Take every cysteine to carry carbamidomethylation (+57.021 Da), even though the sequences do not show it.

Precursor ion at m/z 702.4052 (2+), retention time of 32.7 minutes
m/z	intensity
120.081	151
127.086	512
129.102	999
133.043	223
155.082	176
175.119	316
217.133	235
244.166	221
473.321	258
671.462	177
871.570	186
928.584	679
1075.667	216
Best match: SSGPFGSLVVGIKR (strong, 90%)
Modifications: none
Formula: C63H106N18O18
Precursor error: +1.8 ppm
Bond coverage: 6 of 13
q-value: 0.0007
Source protein: Scol-GGT (A0A646QER6)
Measured neutral mass: 1402.796 Da
Interpreted peaks:
175.119: y1
473.321: y4
671.462: y6
871.570: y8
928.584: y9
1075.667: y10
127.086: internal-GP-CO
155.082: internal-GP
120.081: imm F

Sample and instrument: Conditions of this sample: organism: Hemiscolopendra marginata; material: whole venom; extract: tryptic digest with spiked E. coli protein standards. Proteins were digested with trypsin. Data acquired on Q Exactive HF.